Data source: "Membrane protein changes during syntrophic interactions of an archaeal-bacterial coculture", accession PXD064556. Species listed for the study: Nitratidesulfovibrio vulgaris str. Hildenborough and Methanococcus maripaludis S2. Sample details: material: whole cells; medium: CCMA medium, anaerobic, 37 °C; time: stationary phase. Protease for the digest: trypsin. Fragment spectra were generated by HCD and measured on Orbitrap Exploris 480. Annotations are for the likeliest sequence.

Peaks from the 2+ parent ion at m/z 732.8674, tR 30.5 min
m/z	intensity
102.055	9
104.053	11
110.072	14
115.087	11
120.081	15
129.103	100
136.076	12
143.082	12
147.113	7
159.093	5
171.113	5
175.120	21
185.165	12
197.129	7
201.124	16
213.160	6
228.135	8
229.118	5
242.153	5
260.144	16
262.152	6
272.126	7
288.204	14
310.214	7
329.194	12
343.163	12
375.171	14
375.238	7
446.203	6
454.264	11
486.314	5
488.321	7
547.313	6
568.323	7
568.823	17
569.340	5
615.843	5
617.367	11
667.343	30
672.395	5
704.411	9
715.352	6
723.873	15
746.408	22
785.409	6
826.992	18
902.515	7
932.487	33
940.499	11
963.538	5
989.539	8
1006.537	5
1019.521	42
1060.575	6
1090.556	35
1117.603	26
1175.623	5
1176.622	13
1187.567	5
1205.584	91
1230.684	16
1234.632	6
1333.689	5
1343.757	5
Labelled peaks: 175.120 is y1; 262.152 is y2; 375.238 is y3; 488.321 is y4; 617.367 is y5; 746.408 is y6; 932.487 is y7; 1019.521 is y8; 1090.556 is y9; 1205.584 is y10; 1333.689 is y11; 667.343 is y11²⁺; 260.144 is b2; 375.171 is b3; 1187.567 is y10-H2O; 201.124 is int. LS; 102.055 is Imm-E; 104.053 is Imm-M; 159.093 is Imm-W
Sequences that fit:
- MKDASWEEILSR: very high
Modified residues: none | Theoretical neutral mass: 1463.7079 Da | Error: +8.4 ppm | Intensity explained: 44% | Cleavages seen: 11 of 11 | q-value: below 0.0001 | Residues the ladder does not order: none